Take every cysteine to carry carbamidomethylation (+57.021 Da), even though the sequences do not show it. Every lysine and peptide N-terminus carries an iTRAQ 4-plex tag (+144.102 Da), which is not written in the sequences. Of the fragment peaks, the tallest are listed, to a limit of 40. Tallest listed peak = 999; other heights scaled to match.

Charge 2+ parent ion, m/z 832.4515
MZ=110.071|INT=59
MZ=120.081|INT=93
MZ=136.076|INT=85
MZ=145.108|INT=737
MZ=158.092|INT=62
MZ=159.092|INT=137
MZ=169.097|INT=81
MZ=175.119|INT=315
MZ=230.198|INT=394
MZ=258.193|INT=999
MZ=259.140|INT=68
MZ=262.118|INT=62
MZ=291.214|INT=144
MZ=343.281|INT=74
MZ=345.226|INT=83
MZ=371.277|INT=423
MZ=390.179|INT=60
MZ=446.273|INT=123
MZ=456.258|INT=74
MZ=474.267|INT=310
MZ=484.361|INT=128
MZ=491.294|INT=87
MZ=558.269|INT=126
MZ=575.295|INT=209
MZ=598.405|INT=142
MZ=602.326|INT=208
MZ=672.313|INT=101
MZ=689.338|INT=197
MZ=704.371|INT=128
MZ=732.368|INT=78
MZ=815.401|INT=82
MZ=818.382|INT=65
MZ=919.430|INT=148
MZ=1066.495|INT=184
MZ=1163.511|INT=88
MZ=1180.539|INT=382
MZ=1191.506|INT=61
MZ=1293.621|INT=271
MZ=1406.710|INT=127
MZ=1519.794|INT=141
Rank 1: LIINFTENPAMTR
Confidence: very strong, 99%
Mods: only the fixed ones; Theoretical neutral mass: 1662.8885 Da; Error: -0.0 ppm; Intensity explained: 75%; Bonds covered: 9 of 12; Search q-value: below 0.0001; Source protein: Armadillo repeat-containing X-linked protein 1 (Armcx1, Q9CX83); Protein positions: 353-365; Taxon: Mus musculus; Precursor neutral mass: 1662.888 Da
Interpreted peaks: 258.193 = b(1) | 145.108 = whole tag | 371.277 = b(2) | 230.198 = a(1) | 1180.539 = y(10) | 175.119 = y(1) | 1293.621 = y(11) | 575.295 = y(5) | 689.338 = y(6) | 1066.495 = y(9) | 919.430 = y(8) | 598.405 = b(4) | 484.361 = b(3) | 1406.710 = y(12) | 558.269 = y(5)-17 | 672.313 = y(6)-17 | 120.081 = immonium F | 1163.511 = y(10)-17 | 169.097 = internal PA | 343.281 = a(2) | 259.140 = y(2)-17 | 818.382 = y(7) | 262.118 = internal NF | 158.092 = y(1)-17 | 390.179 = y(3)-17

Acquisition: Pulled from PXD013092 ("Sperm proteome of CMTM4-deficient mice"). The sample originates from Mus musculus. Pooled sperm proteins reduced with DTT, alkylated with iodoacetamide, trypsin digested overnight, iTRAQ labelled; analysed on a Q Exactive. Experimental condition: material: sperm; itraq mix: Cmtm4 knockout and wild type. Proteins were digested with trypsin. The mass spectrometer was Q Exactive.